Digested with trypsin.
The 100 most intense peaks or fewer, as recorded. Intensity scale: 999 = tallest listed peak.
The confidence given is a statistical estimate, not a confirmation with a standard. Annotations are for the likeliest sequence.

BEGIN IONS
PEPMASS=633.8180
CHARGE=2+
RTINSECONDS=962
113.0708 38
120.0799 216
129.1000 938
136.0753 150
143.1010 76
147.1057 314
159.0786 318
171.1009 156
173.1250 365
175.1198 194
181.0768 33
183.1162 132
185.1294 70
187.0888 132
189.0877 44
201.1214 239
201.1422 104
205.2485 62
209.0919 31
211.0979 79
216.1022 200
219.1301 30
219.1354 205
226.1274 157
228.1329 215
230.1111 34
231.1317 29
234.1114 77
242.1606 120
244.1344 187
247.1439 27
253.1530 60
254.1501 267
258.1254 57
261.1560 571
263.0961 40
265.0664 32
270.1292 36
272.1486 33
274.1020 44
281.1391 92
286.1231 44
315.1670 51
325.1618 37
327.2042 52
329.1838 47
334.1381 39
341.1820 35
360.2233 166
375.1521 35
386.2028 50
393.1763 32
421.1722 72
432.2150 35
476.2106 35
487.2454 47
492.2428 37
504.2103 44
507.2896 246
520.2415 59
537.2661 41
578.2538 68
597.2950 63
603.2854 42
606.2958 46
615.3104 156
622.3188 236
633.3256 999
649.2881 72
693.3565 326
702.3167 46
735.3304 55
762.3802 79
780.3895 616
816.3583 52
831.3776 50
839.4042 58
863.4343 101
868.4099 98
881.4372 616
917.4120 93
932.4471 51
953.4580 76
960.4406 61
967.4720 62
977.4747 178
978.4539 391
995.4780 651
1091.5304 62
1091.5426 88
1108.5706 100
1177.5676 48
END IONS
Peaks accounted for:
y9	995.48
y8	881.44
y7	780.39
y2	261.16
y9-NH3	978.45
y6	693.36
b2	159.08
b3-H2O	254.15
y4	507.29
int SL	201.12
y5	622.32
immonium F	120.08
int LN	228.13
y9-H2O	977.47
y3	360.22
y8-H2O	863.43
y10	1108.57
y10-NH3	1091.54
y7-H2O	762.38
int SADF	421.17
int SLN	315.17
b4	386.20
int LNT	329.18
b5	487.25
int TS	189.09
int SAD	274.10
int ADF	334.14
y8-H2O^2+	432.22
int DFVN	476.21
int TSAD	375.15
int FV	247.14
Candidate sequences: {"ASLNTSADFVNK": "99%"}
Precursor error: -2.9 ppm
Order not fixed by the main ion series: A1-S2, N11-K12